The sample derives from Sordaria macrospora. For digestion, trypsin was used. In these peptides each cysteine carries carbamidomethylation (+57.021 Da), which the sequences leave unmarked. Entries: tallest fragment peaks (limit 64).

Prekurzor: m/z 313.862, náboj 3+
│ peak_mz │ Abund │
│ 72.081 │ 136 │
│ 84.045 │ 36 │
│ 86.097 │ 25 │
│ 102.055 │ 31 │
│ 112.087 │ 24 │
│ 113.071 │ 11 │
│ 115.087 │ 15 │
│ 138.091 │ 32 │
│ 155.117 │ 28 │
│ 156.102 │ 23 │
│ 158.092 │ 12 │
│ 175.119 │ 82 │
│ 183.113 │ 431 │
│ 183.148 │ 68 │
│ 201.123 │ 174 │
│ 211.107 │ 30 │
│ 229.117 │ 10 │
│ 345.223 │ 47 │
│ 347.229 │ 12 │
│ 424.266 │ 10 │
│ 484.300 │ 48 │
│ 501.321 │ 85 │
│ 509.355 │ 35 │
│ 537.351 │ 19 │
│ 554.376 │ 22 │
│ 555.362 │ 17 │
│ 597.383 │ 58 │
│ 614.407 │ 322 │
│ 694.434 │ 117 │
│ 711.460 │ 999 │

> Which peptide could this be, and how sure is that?
EVPIRGIR (almost certain)

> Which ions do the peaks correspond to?
72.081 is V immonium, 84.045 is E-H2O immonium, 86.097 is L/I immonium, 102.055 is a1+, 112.087 is R-NH3 immonium, 158.092 is y1-NH3+, 175.119 is y1+, 201.123 is a2+, 211.107 is b2-H2O+, 229.117 is b2+, 345.223 is y3+, 424.266 is PIRG internal, 484.300 is y4-NH3+, 501.321 is y4+, 537.351 is PIRGI internal, 597.383 is y5-NH3+, 614.407 is y5+, 694.434 is y6-NH3+, 711.460 is y6+

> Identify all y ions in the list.
y1, y3, y4, y5 and y6.

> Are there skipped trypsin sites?
1; cleavage was missed after R5.